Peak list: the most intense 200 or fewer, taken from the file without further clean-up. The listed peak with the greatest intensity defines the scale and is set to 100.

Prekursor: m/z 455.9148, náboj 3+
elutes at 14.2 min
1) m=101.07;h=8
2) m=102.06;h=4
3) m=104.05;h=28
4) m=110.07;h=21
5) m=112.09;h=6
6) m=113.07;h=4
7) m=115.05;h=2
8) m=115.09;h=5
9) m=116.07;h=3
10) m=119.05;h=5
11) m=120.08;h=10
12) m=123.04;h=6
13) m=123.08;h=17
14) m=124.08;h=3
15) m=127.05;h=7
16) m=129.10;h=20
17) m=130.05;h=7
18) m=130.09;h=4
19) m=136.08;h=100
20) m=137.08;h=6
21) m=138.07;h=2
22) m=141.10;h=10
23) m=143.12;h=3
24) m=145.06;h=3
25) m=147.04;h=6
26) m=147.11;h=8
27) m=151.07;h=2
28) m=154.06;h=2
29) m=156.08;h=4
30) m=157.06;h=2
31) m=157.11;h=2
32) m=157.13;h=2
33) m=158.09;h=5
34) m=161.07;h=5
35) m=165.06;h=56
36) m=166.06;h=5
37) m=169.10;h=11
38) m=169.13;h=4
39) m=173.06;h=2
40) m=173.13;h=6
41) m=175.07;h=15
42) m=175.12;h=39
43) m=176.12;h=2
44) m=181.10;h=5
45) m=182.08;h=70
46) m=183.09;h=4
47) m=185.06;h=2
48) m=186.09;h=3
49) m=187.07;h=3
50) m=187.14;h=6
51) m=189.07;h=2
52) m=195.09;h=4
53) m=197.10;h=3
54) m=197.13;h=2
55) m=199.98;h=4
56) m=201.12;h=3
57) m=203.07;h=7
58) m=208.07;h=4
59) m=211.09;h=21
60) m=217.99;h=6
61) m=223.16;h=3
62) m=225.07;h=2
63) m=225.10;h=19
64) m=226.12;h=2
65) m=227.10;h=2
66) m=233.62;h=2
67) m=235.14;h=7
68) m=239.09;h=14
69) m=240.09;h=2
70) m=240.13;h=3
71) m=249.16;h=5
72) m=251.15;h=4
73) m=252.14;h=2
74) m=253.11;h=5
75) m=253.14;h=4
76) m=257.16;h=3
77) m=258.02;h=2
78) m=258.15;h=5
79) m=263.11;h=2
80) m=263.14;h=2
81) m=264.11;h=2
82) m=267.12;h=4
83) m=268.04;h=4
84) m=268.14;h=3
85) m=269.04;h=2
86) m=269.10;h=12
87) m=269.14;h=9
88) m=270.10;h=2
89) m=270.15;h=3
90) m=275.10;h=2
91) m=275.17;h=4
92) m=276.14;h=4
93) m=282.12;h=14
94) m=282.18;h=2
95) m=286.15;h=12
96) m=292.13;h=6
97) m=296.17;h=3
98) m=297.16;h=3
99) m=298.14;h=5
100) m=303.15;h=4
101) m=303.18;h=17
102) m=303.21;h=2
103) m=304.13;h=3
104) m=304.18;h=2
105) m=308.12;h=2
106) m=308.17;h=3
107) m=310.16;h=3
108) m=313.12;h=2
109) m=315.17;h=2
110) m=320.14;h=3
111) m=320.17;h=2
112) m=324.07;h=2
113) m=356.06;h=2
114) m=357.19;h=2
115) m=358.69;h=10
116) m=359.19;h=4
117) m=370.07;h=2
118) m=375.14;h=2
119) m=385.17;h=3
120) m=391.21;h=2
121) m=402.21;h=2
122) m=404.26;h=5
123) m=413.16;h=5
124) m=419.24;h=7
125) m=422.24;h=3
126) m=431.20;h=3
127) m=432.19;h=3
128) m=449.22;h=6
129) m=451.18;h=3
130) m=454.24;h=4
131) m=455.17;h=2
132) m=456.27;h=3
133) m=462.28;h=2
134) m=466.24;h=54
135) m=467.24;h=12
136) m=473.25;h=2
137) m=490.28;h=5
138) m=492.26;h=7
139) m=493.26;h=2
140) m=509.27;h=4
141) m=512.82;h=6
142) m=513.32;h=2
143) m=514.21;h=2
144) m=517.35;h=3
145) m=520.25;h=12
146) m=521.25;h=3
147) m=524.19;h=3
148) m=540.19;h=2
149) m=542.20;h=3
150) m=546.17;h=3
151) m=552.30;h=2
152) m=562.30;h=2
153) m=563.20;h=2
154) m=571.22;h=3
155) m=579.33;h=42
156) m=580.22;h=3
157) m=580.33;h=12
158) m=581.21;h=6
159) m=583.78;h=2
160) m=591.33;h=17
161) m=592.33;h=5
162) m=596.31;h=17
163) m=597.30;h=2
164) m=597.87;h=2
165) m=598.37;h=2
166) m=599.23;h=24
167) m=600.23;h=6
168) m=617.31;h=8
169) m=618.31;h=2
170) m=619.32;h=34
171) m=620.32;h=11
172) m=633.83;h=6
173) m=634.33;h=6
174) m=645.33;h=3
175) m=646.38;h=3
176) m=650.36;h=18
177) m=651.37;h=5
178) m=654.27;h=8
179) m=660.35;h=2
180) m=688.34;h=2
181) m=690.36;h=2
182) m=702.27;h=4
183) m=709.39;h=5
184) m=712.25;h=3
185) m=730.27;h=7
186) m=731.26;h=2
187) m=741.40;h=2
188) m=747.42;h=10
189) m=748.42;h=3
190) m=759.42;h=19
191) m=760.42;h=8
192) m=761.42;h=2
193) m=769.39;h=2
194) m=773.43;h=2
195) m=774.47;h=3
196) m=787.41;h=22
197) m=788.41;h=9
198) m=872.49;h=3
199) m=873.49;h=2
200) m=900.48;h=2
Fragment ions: imm Q at 101.07 | imm E at 102.06 | imm R-NH3 at 112.09 | imm Y at 136.08 | imm Y 13C at 137.08 | y1-H2O+ at 157.11 | y1-NH3+ at 158.09 | y1+ at 175.12 | y1+ 13C at 176.12 | y3++ at 233.62 | a2+ at 235.14 | b2+ at 263.14 | internal PAL at 282.18 | y2-NH3+ at 286.15 | internal AEP at 298.14 | y2+ at 303.18 | y2+ 13C at 304.18 | b5++ at 310.16 | internal RAE at 357.19 | b6++ at 358.69 | b6++ 13C at 359.19 | internal YRA at 391.21 | b3-NH3+ at 402.21 | b3+ at 419.24 | y3-NH3+ at 449.22 | internal RAEP at 454.24 | a4+ at 462.28 | y3+ at 466.24 | y3+ 13C at 467.24 | b4-NH3+ at 473.25 | b4+ at 490.28 | internal YRAE at 520.25 | internal YRAE 13C at 521.25 | y9++ at 552.30 | y4-NH3+ at 562.30 | y4+ at 579.33 | y4+ 13C at 580.33 | a5+ at 591.33 | a5+ 13C at 592.33 | b5+ at 619.32 | b5+ 13C at 620.32 | y10++ at 633.83 | y10++ 13C at 634.33 | y5+ at 650.36 | y5+ 13C at 651.37 | y6+ at 747.42 | y6+ 13C at 748.42 | a7+ at 759.42 | a7+ 13C at 760.42 | a7+ 13C2 at 761.42 | b7+ at 787.41 | b7+ 13C at 788.41
Best match: VYRAEPALYQR
Probability: 0.99
Other candidates: -
Molecular formula: C62H96N18O17
Share of listed intensity explained: 41%
Bonds covered: 10 of 10
Measured neutral mass: 1364.723 Da
Residues whose order the peaks leave open: none

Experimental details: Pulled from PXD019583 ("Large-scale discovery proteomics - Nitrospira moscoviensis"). The sample was taken from Nitrospira moscoviensis. Sample conditions: strain: M-1; genome: NZ_CP011801.1; material: cells; medium: NOB mineral salts medium with nitrite; setting: membrane bioreactor, steady state; extract: membrane protein fraction (DDM solubilised). Protease used: trypsin. Acquisition was done on Q Exactive.